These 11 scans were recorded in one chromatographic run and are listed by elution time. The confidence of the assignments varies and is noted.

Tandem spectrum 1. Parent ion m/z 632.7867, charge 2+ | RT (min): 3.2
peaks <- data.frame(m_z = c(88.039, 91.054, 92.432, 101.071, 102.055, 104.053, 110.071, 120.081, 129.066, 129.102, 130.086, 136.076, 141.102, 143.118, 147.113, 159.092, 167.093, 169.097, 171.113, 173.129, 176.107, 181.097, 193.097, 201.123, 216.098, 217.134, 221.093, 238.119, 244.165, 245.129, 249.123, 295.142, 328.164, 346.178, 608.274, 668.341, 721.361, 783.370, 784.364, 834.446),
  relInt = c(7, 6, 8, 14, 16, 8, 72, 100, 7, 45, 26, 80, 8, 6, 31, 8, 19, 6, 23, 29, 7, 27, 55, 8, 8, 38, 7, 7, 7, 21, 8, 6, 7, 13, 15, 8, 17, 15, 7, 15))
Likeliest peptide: GYNFDMFSGVK (0.90)
Precursor error: -0.4 ppm | Order not shown by the fragments: G1-Y2, N3-F4, M6-V10
Assigned peaks:
y1 147.113
y6 668.341
y7 783.370
b2 221.093
y1-H2O 129.102
y1-NH3 130.086
a2 193.097
imm D 88.039
imm M 104.053
imm F 120.081
imm Y 136.076

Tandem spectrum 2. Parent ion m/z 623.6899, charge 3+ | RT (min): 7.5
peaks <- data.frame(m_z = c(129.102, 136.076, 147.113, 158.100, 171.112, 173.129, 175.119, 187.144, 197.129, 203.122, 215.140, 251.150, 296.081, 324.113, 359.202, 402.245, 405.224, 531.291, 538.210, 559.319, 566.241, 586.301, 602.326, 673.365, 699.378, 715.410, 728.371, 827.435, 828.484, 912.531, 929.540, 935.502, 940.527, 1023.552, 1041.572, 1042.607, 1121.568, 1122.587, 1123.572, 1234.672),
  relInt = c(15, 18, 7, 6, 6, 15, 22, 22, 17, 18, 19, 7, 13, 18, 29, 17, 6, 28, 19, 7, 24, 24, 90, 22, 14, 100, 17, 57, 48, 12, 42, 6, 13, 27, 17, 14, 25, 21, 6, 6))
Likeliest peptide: VSGRGELQITILAENLR (0.99)
Precursor error: -0.0 ppm | Protein: Large ribosomal subunit assembly factor BipA (bipA, O25225) | Organism: Helicobacter pylori | Order not shown by the fragments: V1-L7, N15-L16
Assigned peaks:
y1 175.119
y3 402.245
y4 531.291
y5 602.326
y6 715.410
y8 929.540
b7 699.378
b8 827.435
b9 940.527
b10 1041.572
b10-H2O 1023.552
a9 912.531
int(IT-CO) 187.144
int(IT-H2O) 197.129
int(IT) 215.140

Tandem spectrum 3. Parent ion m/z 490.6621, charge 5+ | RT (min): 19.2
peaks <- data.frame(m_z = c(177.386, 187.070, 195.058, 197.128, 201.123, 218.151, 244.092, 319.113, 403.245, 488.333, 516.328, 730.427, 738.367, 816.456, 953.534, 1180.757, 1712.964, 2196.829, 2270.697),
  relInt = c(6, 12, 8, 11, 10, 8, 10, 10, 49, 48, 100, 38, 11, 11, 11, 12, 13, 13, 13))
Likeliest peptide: RFVIVDAGMNDFLRPSLYHAK (0.60) / anything else (0.40)
Assigned peaks:
y2 218.151
b3 403.245
b4 516.328
b6 730.427
y2-NH3 201.123
y8-H2O 953.534
a4 488.333
int(DA) 187.070
int(DAG) 244.092

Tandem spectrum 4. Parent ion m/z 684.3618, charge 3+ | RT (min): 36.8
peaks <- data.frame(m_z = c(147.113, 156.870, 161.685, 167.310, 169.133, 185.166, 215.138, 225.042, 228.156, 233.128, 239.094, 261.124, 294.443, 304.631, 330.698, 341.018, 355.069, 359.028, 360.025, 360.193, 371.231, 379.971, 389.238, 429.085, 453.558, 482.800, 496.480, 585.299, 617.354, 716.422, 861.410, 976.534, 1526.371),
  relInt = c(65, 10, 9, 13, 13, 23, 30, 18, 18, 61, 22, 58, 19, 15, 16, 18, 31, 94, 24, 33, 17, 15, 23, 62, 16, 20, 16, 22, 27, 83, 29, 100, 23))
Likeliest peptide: NNDKIEFLTPYVVEEIK (0.90)
Precursor error: +0.6 ppm | Protein: Thioredoxin reductase (trxB, P56431) | Organism: Helicobacter pylori | Order not shown by the fragments: N1-I5, E6-F7, L8-T9, P10-Y11, V13-E14, E15-I16
Assigned peaks:
y1 147.113
y3 389.238
y5 617.354
y6 716.422
y8 976.534
b5 585.299
b7 861.410
y3-H2O 371.231
int(PYV) 360.193

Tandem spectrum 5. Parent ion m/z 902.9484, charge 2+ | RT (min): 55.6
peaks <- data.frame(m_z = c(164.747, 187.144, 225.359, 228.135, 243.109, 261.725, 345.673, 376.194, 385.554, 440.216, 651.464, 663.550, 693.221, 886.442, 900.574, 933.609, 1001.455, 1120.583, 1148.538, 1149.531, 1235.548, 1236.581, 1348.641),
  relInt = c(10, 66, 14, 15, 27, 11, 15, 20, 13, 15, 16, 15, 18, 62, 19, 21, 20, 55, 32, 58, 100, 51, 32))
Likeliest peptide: TIQNLSFDYFSLSNR (0.45) / TLQNLSFDYFSLSNR (0.45)
Assigned peaks under the best match:
y3 376.194
y7 886.442
y8 1001.455
y9 1148.538
y10 1235.548
y11 1348.641
b4-NH3 440.216
a2 187.144
int(NL) 228.135
int(QN) 243.109

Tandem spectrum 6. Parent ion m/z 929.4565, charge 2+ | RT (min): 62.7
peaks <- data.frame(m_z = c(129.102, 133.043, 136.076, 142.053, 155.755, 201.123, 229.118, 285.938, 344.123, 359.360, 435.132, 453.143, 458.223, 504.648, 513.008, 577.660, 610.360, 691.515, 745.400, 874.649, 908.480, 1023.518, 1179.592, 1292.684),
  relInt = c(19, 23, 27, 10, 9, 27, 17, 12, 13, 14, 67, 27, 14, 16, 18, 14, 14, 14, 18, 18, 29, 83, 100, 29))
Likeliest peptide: EYC[Carbamidomethyl]LLGVDYSQIELR (0.90)
Precursor error: +0.3 ppm | Protein: DNA polymerase I (polA, P56105) | Organism: Helicobacter pylori | Order not shown by the fragments: E1-C3, G6-V7, Y9-R15
Assigned peaks:
y7 908.480
y8 1023.518
y10 1179.592
y11 1292.684
b3 453.143
b3-H2O 435.132
int(SQIE) 458.223
imm C(cam) 133.043
imm Y 136.076

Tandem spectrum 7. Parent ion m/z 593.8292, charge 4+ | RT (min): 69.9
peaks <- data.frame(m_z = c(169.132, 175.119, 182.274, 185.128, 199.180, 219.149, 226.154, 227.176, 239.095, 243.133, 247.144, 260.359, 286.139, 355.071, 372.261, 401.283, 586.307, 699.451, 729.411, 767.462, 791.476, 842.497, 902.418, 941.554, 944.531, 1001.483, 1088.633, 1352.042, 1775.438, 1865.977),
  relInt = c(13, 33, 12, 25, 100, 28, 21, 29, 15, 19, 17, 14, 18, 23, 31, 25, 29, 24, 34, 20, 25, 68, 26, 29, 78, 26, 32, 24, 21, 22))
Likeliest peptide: AISEKEDELLGVFVLEDLPKK (0.90)
Precursor error: -0.4 ppm | Order not shown by the fragments: A1-I2, S3-E8, L9-V12, E16-L18, P19-K21
Assigned peaks:
y3 372.261
y6 729.411
y7 842.497
y8 941.554
y9 1088.633
b2 185.128
b8 902.418
y14-H2O 2+ 791.476

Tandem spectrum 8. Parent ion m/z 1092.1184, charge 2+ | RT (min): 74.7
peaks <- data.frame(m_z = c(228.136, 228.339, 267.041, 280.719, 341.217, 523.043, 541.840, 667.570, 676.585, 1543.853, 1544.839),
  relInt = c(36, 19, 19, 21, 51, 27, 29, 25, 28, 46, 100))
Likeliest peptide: VQIVLSPVTVNDETISISIR (0.60) / anything else (0.40)
Assigned peaks:
y14 1543.853
b2 228.136
b3 341.217

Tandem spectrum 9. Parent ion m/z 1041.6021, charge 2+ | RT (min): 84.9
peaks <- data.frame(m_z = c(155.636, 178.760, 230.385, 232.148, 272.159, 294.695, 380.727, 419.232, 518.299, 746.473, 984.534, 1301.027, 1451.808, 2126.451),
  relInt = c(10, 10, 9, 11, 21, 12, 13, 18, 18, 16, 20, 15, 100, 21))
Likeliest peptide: SALFVLPLSAVSTLNTHALK (0.90)
Precursor error: +0.6 ppm | Order not shown by the fragments: S1-L3, P7-V11, S12-K20
Assigned peaks:
y9 984.534
y14 1451.808
b3 272.159
b4 419.232
b5 518.299

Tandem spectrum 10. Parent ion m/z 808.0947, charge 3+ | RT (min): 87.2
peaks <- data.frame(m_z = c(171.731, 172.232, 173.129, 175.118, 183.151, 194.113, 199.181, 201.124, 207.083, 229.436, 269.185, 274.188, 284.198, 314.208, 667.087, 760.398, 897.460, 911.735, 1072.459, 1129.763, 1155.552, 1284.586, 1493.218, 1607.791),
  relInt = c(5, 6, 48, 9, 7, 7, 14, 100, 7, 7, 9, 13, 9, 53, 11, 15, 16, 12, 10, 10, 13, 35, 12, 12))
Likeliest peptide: SLLLGLMSPIIEEEHTGQAEVR (0.55) / SILLGLMSPIIEEEHTGQAEVR (0.35)
Assigned peaks under the best match:
y1 175.118
y2 274.188
y7 760.398
y8 897.460
y10 1155.552
y11 1284.586
y14 1607.791
b2 201.124
b3 314.208
a2 173.129
int(LLG) 284.198

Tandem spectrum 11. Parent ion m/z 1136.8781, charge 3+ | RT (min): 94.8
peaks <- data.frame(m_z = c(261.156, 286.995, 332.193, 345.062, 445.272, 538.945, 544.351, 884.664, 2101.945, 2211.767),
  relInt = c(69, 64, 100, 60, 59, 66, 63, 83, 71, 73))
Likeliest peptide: GELC[Carbamidomethyl]GEFPLAIWQTGSGTQTNM[Oxidation]NLNEVIANK (0.60) / anything else (0.40)
Assigned peaks:
y2 261.156
y3 332.193
y4 445.272
y5 544.351

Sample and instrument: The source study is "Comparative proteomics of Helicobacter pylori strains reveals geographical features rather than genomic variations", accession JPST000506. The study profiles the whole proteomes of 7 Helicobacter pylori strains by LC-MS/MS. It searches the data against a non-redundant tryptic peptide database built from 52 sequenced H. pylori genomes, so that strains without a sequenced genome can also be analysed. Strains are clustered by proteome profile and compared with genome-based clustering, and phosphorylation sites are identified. Sample details: organism: Helicobacter pylori. Protein cleavage by trypsin.